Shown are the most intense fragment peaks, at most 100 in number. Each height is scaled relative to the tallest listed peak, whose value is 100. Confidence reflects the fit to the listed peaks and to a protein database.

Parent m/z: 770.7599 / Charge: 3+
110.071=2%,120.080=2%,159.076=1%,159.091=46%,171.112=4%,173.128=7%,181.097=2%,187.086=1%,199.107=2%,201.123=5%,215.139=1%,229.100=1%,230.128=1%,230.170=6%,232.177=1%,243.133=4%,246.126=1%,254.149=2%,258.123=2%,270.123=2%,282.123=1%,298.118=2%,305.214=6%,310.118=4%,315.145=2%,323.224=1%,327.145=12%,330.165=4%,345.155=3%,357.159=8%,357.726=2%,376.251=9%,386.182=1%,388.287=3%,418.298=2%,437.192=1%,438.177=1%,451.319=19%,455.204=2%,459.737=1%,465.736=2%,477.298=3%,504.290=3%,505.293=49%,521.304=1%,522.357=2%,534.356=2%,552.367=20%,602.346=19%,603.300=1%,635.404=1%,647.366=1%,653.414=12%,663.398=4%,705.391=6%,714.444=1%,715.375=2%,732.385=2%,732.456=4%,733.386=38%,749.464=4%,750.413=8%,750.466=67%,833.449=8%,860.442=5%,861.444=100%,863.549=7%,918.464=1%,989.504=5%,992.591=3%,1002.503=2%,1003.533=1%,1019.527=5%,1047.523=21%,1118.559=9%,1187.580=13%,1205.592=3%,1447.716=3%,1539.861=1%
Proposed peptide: [TMTpro]-AEPMQWASLELPTTK[TMTpro] - high
Modified residues: a TMTpro tag on the N-terminus and a TMTpro tag on K15 | Chemical formula: C92[13C]14H170N20[15N]4O30S | Calculated monoisotopic mass: 2309.2586 Da | Precursor mass error: -0.3 ppm | Explained intensity: 87% | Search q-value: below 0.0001 | Source protein: Cysteine and histidine-rich domain-containing protein 1 (Chordc1, Q9D1P4) | Position in protein: 307-321 | Taxon: Mus musculus | Neutral mass: 2309.258 Da | Residues whose order the peaks leave open: none
Matched peaks:
m/z 159.076: int AS
m/z 159.091: imm. W
m/z 171.112: int PT-CO
m/z 173.128: int SL-CO
m/z 181.097: int PT-H2O
m/z 199.107: int PT
m/z 201.123: int SL
m/z 215.139: int LE-CO
m/z 229.100: int PM
m/z 230.128: int WA-CO
m/z 243.133: int LE
m/z 258.123: int WA
m/z 305.214: tag ion
m/z 315.145: int QW
m/z 327.145: int WAS-H2O
m/z 330.165: int SLE
m/z 345.155: int WAS
m/z 357.159: int PMQ
m/z 376.251: b1
m/z 386.182: int QWA
m/z 451.319: y1
m/z 477.298: a2
m/z 505.293: b2
m/z 534.356: y2-H2O
m/z 552.367: y2
m/z 602.346: b3
m/z 635.404: y3-H2O
m/z 653.414: y3
m/z 705.391: a4
m/z 715.375: b4-H2O
m/z 732.456: y4-H2O
m/z 733.386: b4
m/z 750.466: y4
m/z 833.449: a5
m/z 861.444: b5
m/z 863.549: y5
m/z 992.591: y6
m/z 1019.527: a6
m/z 1047.523: b6
m/z 1118.559: b7
m/z 1187.580: b8-H2O
m/z 1205.592: b8
m/z 1447.716: b10

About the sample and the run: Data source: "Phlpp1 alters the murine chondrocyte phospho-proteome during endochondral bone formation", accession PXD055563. In terms of species, the sample is from Mus musculus. Digestion of the proteins employed trypsin. Instrument = Orbitrap Fusion Lumos.